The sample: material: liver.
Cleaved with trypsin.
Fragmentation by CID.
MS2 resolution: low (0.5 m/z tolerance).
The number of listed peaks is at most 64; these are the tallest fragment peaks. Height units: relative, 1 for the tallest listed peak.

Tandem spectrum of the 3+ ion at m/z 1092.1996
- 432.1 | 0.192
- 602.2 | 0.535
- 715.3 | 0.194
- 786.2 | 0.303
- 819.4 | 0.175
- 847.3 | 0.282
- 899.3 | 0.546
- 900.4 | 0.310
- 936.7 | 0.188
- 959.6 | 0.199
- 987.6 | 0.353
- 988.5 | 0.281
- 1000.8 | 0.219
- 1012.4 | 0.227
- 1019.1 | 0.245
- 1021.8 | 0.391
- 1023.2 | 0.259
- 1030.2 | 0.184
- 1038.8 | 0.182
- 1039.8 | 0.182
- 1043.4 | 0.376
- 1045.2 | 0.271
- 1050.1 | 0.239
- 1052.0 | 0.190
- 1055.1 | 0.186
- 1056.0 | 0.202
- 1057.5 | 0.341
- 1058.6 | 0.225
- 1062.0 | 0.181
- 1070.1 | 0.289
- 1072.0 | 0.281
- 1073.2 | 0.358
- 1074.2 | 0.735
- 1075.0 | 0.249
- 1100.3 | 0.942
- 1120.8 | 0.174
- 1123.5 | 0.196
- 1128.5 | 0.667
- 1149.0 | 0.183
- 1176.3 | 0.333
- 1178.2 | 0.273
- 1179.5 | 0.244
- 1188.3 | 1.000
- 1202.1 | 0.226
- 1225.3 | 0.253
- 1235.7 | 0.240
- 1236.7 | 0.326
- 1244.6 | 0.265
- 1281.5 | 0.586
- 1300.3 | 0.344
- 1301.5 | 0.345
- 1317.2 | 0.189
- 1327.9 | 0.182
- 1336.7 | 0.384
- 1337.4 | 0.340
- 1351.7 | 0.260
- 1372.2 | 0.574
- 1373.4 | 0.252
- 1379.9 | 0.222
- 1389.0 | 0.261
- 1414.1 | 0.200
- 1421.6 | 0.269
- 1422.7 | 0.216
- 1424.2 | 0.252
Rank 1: DQALAEQC[Carbamidomethyl]LSALTQC[Carbamidomethyl]AASGDGNILALAVDAAR picked at isotope +1 (0.90)
Formula: C134H225N41O50S2
Theoretical neutral mass: 3272.5765 Da
Precursor neutral mass: 3273.577 Da (M+1 peak)
Residues whose order the peaks leave open: D1-C8, L9-L12, Q14-G21, D29-R32
Fragment matches: 432.1 [y4]; 602.2 [y6]; 715.3 [y7]; 786.2 [y8]; 899.3 [y9]; 900.4 [y9 isotope]; 936.7 [y19 2+]; 987.6 [y20 2+]; 1012.4 [y10]; 1074.2 [b21 2+]; 1179.5 [y24 2+]; 1188.3 [b23 2+]; 1244.6 [b24 2+]; 1300.3 [b12]; 1301.5 [b12 isotope]; 1336.7 [b26 2+]; 1372.2 [b27 2+]; 1421.6 [b28 2+]